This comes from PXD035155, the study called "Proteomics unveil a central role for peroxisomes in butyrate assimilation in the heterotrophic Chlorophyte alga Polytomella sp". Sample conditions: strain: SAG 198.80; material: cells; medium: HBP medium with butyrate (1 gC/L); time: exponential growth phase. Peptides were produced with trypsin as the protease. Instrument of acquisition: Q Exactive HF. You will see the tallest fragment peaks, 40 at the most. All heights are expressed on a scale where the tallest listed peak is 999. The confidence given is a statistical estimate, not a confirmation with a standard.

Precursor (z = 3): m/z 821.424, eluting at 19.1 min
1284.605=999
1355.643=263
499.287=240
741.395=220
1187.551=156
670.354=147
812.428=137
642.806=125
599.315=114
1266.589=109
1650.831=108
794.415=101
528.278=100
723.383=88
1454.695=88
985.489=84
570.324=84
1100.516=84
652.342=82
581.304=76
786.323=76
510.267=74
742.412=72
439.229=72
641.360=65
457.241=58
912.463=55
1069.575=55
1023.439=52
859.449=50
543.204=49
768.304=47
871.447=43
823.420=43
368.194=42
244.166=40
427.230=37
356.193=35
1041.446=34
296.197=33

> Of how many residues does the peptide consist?
The peptide is 28 residues long.

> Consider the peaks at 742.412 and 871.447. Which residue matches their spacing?
With a residue mass of 129.043, glutamate (E) matches the gap of 129.035.

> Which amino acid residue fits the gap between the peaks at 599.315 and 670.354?
The residue matching the gap of 71.039 is alanine (A), residue mass 71.037.

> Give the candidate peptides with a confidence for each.
  AAAATAAAAAAPVVAPSDNETAAPSAPK [99%]

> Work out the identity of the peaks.
244.166: y2 | 296.197: internal PVV | 368.194: b5-H2O | 439.229: b6-H2O | 457.241: b6 | 499.287: y5 | 510.267: b7-H2O | 528.278: b7 | 543.204: internal PSDNE | 570.324: y6 | 581.304: b8-H2O | 599.315: b8 | 641.360: y7 | 642.806: y13²⁺ | 652.342: b9-H2O | 670.354: b9 | 723.383: b10-H2O | 741.395: b10 | 742.412: y8 | 794.415: b11-H2O | 812.428: b11 | 871.447: y9 | 985.489: y10 | 1100.516: y11 | 1187.551: y12 | 1266.589: y13-H2O | 1284.605: y13 | 1355.643: y14 | 1650.831: y17

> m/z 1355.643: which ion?
m/z 1355.643 is due to y14, that is, the last 14 residues (APSDNETAAPSAPK), charge 1+.

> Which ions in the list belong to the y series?
y2, y5, y6, y7, y8, y9, y10, y11, y12, y13, y14 and y17.

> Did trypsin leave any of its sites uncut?
None were missed.

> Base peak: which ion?
The peak at m/z 1284.605 comes from y13, that is, the last 13 residues (PSDNETAAPSAPK), charge 1+.